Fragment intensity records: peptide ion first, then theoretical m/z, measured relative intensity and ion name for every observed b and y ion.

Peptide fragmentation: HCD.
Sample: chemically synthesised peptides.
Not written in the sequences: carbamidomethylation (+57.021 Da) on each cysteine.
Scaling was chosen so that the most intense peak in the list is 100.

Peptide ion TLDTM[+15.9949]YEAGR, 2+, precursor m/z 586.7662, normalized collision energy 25
175.119,4 (y1) | 215.139,40 (b2) | 232.140,6 (y2) | 303.178,8 (y3) | 330.166,14 (b3) | 371.663,3 (y6^2+) | 422.187,6 (y7^2+) | 431.214,4 (b4) |
432.220,10 (y4) | 479.700,12 (y8^2+) | 536.242,7 (y9^2+) | 595.283,22 (y5) | 741.312,1 (b6) | 742.319,13 (y6) | 843.367,25 (y7) | 870.355,1 (b7) |
941.392,3 (b8) | 958.393,100 (y8) | 998.414,1 (b9) | 1071.478,2 (y9)

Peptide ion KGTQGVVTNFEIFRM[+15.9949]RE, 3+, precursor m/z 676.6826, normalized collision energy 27
148.060,10 (y1) | 186.124,15 (b2) | 287.171,7 (b3) | 304.162,4 (y2) | 415.230,6 (b4) | 434.229,11 (y6^2+) | 571.320,11 (b6) | 581.299,5 (b11^2+) |
629.306,5 (y9^2+) | 679.830,10 (y10^2+) | 729.364,24 (y11^2+) | 778.898,17 (y12^2+) | 807.409,80 (y13^2+) | 871.438,21 (y14^2+) | 885.479,7 (b9) | 921.962,26 (y15^2+) |
940.994,5 (b16^2+) | 950.473,100 (y16^2+)

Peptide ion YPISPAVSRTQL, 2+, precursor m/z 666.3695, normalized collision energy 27
132.102,1 (y1) | 260.160,1 (y2) | 261.123,32 (b2) | 361.208,1 (y3) | 374.207,19 (b3) | 436.253,16 (y8^2+) | 461.239,36 (b4) | 479.769,9 (y9^2+) |
486.269,1 (b9^2+) | 517.309,2 (y4) | 536.311,1 (y10^2+) | 536.793,1 (b10^2+) | 558.292,1 (b5) | 584.838,47 (y11^2+) | 600.822,6 (b11^2+) | 604.341,10 (y5) |
629.329,1 (b6) | 703.410,5 (y6) | 728.398,3 (b7) | 774.447,6 (y7) | 815.430,1 (b8) | 871.500,100 (y8) | 958.532,80 (y9) | 971.531,1 (b9) |
1071.616,30 (y10) | 1168.668,3 (y11)

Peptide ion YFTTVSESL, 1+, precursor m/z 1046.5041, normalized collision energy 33
132.102,4 (y1) | 219.134,21 (y2) | 311.139,100 (b2) | 412.187,26 (b3) | 435.209,4 (y4) | 513.234,5 (b4) | 612.303,3 (b5)

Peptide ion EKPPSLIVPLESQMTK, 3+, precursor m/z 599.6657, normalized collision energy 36
147.113,13 (y1) | 248.160,9 (y2) | 258.145,7 (b2) | 379.201,11 (y3) | 467.239,42 (y8^2+) | 507.260,3 (y4) | 594.292,27 (y5) | 652.366,43 (b6) |
723.334,39 (y6) | 765.451,49 (b7) | 836.418,29 (y7) | 864.519,9 (b8) | 933.471,100 (y8) | 1032.539,4 (y9)

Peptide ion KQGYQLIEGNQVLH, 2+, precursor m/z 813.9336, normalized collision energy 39
156.077,100 (y1) | 257.161,7 (b2) | 269.161,30 (y2) | 314.182,3 (b3) | 368.229,4 (y3) | 416.240,1 (b7^2+) | 496.288,1 (y4) | 566.293,1 (b10^2+) |
605.304,5 (b5) | 610.331,1 (y5) | 630.323,2 (b11^2+) | 667.352,5 (y6) | 718.388,11 (b6) | 736.399,1 (b13^2+) | 796.395,4 (y7) | 831.472,8 (b7) |
909.479,2 (y8) | 960.515,3 (b8) | 1017.536,2 (b9) | 1022.563,1 (y9) | 1131.579,4 (b10) | 1259.638,2 (b11) | 1358.706,1 (b12) | 1370.706,1 (y12)